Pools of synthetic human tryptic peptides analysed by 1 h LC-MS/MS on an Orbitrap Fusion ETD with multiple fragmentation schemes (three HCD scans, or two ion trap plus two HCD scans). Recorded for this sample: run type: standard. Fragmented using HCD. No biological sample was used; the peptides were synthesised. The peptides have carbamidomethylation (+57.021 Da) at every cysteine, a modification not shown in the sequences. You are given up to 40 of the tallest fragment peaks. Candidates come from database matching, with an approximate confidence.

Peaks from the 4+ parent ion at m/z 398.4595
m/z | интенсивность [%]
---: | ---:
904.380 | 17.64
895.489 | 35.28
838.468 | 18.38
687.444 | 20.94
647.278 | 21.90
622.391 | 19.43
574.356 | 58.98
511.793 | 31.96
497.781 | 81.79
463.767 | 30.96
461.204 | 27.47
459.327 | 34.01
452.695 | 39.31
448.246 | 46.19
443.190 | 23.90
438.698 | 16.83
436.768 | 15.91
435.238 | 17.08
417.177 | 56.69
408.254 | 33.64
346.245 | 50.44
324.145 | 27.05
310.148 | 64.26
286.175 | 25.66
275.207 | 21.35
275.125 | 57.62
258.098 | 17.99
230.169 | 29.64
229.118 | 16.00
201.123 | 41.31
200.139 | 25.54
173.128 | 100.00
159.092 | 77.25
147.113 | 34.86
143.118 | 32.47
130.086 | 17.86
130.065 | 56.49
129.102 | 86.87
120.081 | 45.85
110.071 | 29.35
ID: HHWWEGALDLAKK
Certainty: 0.99
Mods: none
Formula: C75H107N21O18
Calculated monoisotopic mass: 1589.8103 Da
Error: -0.9 ppm
Intensity explained: 58%
Neutral mass: 1589.809 Da
Peak assignments: y1-H2O 129.102, imm(W) 159.092, y5 574.356, b2 275.125, b6++ 417.177, y3 346.245, int LD-CO 201.123, b7++ 452.695, y1 147.113, y4 459.327, y8++ 408.254, y9-H2O++ 463.767, y4++ 230.169, imm(H) 110.071, b3 461.204, b4++ 324.145, int AK 200.139, b3-H2O 443.190, b4 647.278, y2 275.207, y6 687.444, y1-NH3 130.086, b7 904.380, int LD 229.118